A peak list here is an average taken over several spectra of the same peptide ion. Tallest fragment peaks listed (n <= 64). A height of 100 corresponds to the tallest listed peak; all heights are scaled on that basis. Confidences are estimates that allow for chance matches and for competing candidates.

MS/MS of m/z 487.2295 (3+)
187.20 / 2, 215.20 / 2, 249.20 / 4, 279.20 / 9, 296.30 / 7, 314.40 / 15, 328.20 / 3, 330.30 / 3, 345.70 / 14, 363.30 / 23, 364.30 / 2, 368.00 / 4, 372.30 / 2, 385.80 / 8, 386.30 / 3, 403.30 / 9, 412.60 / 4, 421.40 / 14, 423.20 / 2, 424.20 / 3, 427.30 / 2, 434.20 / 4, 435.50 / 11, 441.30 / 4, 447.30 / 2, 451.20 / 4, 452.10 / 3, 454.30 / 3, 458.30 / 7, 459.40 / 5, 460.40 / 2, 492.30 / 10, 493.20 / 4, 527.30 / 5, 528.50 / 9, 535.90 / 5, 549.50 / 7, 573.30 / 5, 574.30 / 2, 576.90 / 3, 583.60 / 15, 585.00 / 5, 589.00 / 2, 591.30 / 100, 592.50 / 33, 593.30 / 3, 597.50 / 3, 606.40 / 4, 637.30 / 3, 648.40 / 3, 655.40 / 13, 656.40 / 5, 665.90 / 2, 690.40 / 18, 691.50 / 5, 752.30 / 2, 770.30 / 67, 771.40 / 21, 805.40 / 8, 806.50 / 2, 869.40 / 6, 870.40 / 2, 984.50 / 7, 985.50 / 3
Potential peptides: {"FTGWYDVDLSEK": "confident"}
Formula: C68H94N14O22; Theoretical neutral mass: 1458.6667 Da; Intensity explained: 63%; Residues the ladder does not order: F1-T2, G3-W4, S10-K12
Assigned peaks:
* 591.30 = y_5
* 770.30 = b_6
* 363.30 = y_3
* 771.40 = b_6 M+1
* 690.40 = y_6
* 345.70 = y_6^2
* 655.40 = b_5
* 435.50 = b_7^2
* 492.30 = b_4
* 403.30 = y_7^2
* 805.40 = y_7
* 458.30 = y_4-18
* 984.50 = b_8
* 869.40 = b_7
* 691.50 = y_6 M+1
* 573.30 = y_5-18
* 656.40 = b_5 M+1
* 493.20 = b_4 M+1
* 249.20 = b_2
* 606.40 = y_10^2
* 985.50 = b_8 M+1
* 637.30 = b_5-18
* 752.30 = b_6-18
* 364.30 = y_3 M+1
* 806.50 = y_7 M+1
* 870.40 = b_7 M+1

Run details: Sample source (organism): Escherichia coli. The data were collected using CID fragmentation. Fragment tolerance: 0.5 m/z.